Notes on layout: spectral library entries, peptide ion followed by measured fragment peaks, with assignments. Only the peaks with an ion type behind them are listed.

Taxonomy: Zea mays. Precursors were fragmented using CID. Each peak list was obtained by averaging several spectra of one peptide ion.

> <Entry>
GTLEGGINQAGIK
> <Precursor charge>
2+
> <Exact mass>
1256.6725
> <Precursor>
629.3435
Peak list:
215.135 -- 2 [internal TL]
243.130 -- 4 [internal LE]
254.145 -- 10 [b3-18]
317.212 -- 5 [y3]
373.202 -- 6 [a4]
383.186 -- 3 [b4-18]
388.249 -- 6 [y4]
401.196 -- 8 [b4]
440.208 -- 2 [b5-18]
458.217 -- 2 [b5]
493.759 -- 3 [y10^2+]
497.228 -- 3 [b6-18]
499.279 -- 2 [y5-17]
515.239 -- 2 [b6]
516.306 -- 6 [y5]
550.301 -- 12 [y11^2+]
610.310 -- 4 [b7-18]
613.321 -- 4 [y6-17]
620.329 -- 9 [prec-18^2+]
743.429 -- 10 [y7]
800.451 -- 27 [y8]
857.473 -- 100 [y9]
941.457 -- 2 [b10]
968.506 -- 9 [y10-18]
986.513 -- 49 [y10]
1099.597 -- 8 [y11]
Confidence in the match: 99%

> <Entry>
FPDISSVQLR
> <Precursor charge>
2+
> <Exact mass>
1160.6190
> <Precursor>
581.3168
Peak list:
213.083 -- 6 [internal PD]
217.129 -- 4 [a2]
326.165 -- 8 [internal PDI]
360.149 -- 19 [b3]
413.196 -- 5 [internal PDIS]
416.255 -- 7 [y3]
445.237 -- 13 [a4]
473.231 -- 9 [b4]
507.774 -- 76 [y9^2+]
515.322 -- 8 [y4]
560.265 -- 5 [b5]
572.302 -- 5 [prec-18^2+]
602.352 -- 30 [y5]
671.370 -- 4 [y6-18]
689.383 -- 100 [y6]
802.466 -- 45 [y7]
899.482 -- 3 [y8-18]
917.492 -- 77 [y8]
1014.542 -- 21 [y9]
Confidence in the match: 99%

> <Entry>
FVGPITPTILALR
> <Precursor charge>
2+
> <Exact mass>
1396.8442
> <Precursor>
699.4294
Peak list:
219.145 -- 8 [a2]
247.139 -- 2 [b2]
268.161 -- 3 [internal GPI]
288.197 -- 2 [y2]
304.158 -- 2 [b3]
342.208 -- 1 [y3-17]
359.234 -- 3 [y3]
369.207 -- 18 [internal GPIT]
392.250 -- 3 [y7^2+]
425.267 -- 1 [internal PTIL]
442.773 -- 4 [y8^2+]
472.316 -- 4 [y4]
486.303 -- 5 [a5]
514.292 -- 2 [b5]
538.835 -- 2 [y10-18^2+]
547.841 -- 17 [y10^2+]
567.349 -- 6 [y11-18^2+]
576.352 -- 19 [y11^2+]
585.404 -- 2 [y5]
586.398 -- 2 [y5 13C]
587.348 -- 3 [a6]
597.331 -- 5 [b6-18]
615.339 -- 4 [b6]
616.350 -- 2 [b6 13C]
625.888 -- 2 [y12^2+]
626.385 -- 3 [y12^2+ 13C]
686.451 -- 5 [y6]
687.444 -- 4 [y6 13C]
690.414 -- 7 [prec-18^2+]
765.487 -- 2 [y7-18]
766.477 -- 3 [y7-17]
783.496 -- 100 [y7]
866.536 -- 2 [y8-18]
867.523 -- 3 [y8-17]
884.543 -- 51 [y8]
997.628 -- 11 [y9]
1094.684 -- 8 [y10]
1110.645 -- 1 [b11]
1151.699 -- 28 [y11]
Confidence in the match: 99%

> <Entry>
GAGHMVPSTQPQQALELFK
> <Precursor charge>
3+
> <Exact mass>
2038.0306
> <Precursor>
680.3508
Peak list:
294.175 -- 13 [y2]
410.685 -- 15 [b9-18^2+]
483.723 -- 17 [b10^2+]
536.300 -- 12 [y4]
537.294 -- 92 [y9^2+]
553.247 -- 88 [b6]
592.314 -- 9 [y10-18^2+]
601.317 -- 12 [y10^2+]
650.297 -- 10 [b7]
667.328 -- 13 [internal PQQALE]
719.321 -- 13 [b8-18]
720.416 -- 29 [y6]
737.326 -- 35 [b8]
743.885 -- 12 [y13^2+]
744.390 -- 12 [y13^2+ 13C]
820.368 -- 27 [b9-18]
831.454 -- 4 [y7-17]
848.472 -- 32 [y7]
938.429 -- 3 [a10]
948.422 -- 18 [b10-18]
959.505 -- 9 [y8-17]
966.432 -- 74 [b10]
976.531 -- 14 [y8]
1073.582 -- 100 [y9]
Confidence in the match: 99%